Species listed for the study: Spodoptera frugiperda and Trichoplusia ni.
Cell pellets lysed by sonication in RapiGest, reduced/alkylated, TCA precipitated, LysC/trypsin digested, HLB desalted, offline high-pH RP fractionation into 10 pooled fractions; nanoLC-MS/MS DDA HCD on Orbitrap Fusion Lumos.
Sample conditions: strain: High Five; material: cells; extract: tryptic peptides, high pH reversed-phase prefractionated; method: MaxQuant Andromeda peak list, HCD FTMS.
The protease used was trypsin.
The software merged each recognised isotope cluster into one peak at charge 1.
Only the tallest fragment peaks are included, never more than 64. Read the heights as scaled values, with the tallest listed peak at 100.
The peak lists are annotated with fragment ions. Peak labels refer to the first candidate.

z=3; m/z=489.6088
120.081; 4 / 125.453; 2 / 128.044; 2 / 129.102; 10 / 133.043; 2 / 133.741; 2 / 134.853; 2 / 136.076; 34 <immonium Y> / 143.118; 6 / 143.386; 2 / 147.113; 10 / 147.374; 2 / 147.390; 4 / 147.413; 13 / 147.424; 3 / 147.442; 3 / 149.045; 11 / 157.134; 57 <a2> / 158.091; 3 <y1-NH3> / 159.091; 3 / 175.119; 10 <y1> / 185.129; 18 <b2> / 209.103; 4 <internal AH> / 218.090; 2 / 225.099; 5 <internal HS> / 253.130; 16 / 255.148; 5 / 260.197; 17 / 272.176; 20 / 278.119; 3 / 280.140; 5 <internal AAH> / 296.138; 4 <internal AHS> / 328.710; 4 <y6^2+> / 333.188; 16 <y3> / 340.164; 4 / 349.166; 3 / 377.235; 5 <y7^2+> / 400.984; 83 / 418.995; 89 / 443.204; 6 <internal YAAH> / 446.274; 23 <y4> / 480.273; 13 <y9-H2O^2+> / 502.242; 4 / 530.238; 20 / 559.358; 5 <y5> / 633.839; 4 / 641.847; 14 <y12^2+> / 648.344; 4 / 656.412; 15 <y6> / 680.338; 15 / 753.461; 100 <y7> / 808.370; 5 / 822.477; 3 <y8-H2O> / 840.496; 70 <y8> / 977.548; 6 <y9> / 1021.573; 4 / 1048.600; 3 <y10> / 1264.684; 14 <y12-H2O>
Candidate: ALYAAHSPPLLASR
Estimated confidence: confident, 99%
Modified residues: none
Molecular formula: C67H107N19O18
Theoretical neutral mass: 1465.8041 Da
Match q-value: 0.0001
From protein: TBC1 domain family member 9 (LOC113504654, A0A7E5WQ48)
Location: 877-890
Organism: Trichoplusia ni
Neutral mass: 1465.805 Da
Residues whose order the peaks leave open: A1-L2, Y3-A4, A12-S13